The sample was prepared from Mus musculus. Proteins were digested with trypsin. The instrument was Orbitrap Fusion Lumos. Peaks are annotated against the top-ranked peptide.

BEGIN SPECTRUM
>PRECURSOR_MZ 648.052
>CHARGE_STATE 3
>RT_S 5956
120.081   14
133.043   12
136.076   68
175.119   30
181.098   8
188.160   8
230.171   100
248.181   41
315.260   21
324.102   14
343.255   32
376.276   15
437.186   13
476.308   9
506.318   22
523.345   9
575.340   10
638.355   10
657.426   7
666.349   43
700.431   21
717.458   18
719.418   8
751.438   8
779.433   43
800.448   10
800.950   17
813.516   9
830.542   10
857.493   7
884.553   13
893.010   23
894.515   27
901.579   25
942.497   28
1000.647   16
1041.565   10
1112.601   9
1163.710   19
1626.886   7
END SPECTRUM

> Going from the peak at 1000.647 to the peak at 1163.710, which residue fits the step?
The spacing of 163.063 matches tyrosine (Y), whose residue mass is 163.063.

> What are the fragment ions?
immonium C(cam): 133.04
immonium Y: 136.08
y1+: 175.12
tag ion: 230.17
a1+: 315.26
YC[Carbamidomethyl] internal: 324.10
b1+: 343.26
YC[Carbamidomethyl]I internal: 437.19
b2+: 506.32
a3+: 638.36
b3+: 666.35
y4-NH3+: 700.43
y4+: 717.46
a4+: 751.44
b4+: 779.43
y11++: 800.45
y11++ 13C: 800.95
y5-NH3+: 813.52
y5+: 830.54
y6-NH3+: 884.55
y6+: 901.58
b5+: 942.50
y7+: 1000.65
b6+: 1041.57
b7+: 1112.60
y8+: 1163.71

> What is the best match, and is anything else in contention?
[TMT6plex]-LYC[Carbamidomethyl]IYVAIGQK[TMT6plex]R
Estimated probability: 99%
Not ruled out: n/a

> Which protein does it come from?
ATP synthase F(1) complex subunit alpha, mitochondrial (Atp5f1a, Q03265), residues 242 to 253.

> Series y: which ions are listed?
y1, y4, y5, y6, y7, y8 and y11.

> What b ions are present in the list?
b1, b2, b3, b4, b5, b6 and b7.